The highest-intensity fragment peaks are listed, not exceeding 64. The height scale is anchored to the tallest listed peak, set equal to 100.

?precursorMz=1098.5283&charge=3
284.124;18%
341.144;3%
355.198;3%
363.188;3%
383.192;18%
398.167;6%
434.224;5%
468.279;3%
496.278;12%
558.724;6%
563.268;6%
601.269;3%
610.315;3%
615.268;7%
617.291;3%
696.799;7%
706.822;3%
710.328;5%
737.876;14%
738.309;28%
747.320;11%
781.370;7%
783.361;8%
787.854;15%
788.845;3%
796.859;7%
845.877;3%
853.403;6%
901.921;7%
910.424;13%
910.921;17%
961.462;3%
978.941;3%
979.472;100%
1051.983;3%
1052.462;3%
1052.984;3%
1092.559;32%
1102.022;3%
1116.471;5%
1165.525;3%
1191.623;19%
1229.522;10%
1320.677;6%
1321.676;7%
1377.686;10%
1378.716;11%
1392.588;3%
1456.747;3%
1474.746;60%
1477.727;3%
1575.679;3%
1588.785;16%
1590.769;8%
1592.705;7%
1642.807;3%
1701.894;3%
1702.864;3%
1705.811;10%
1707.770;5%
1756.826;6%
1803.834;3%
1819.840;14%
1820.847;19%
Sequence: PSSSVM[Oxidation]NMHEIYTVLNPGEVLPTAFEASEK
Est. probability: 0.60
Alternative assignments: PSSSVMNM[Oxidation]HEIYTVLNPGEVLPTAFEASEK, 0.35
Positional isomers that this scan does not fully resolve.
Protein match: Tubulointerstitial nephritis antigen-like (TINAGL1, Q9GZM7)
Organism: Homo sapiens
Observed mass: 3292.563 Da
Annotation, taking the likeliest candidate: y9 at 979.472; y14 at 1474.746; y10 at 1092.559; b13-H2O++ at 738.309; y11 at 1191.623; b16 iso1 at 1820.847; int. PGE at 284.124; int. PGEV at 383.192; b16++ iso1 at 910.921; y15 at 1588.785; b14-H2O++ at 787.854; y14++ at 737.876; b16 at 1819.840; b16++ at 910.424; int. PGEVL at 496.278; b13++ at 747.320; b11 at 1229.522; b15 at 1705.811; y13 at 1377.686; y7 at 781.370; b11++ at 615.268; b16-NH3++ at 901.921; y12 iso1 at 1321.676; b14 at 1592.705; b14++ at 796.859; b12++ at 696.799; int. NPGE at 398.167; y12 at 1320.677; y5 at 563.268; b15++ at 853.403; b10++ at 558.724; y4 at 434.224; y6 at 710.328; b14-NH3 at 1575.679; b4-H2O at 341.144; y14-H2O at 1456.747; b12 at 1392.588; b19++ at 1051.983; y3 at 363.188; y16 at 1701.894; y9-H2O at 961.462; b18-NH3++ at 978.941; b11-CH4SO at 1165.525; int. PTAFEA at 617.291

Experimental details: Sample source (organism): Homo sapiens. Sample details: strain: OVCAR433; material: exosomes from cell culture; health: epithelial ovarian cancer; method: Q Exactive LC-MS/MS. Enzyme used for proteolysis: trypsin. Ions fragmented via HCD.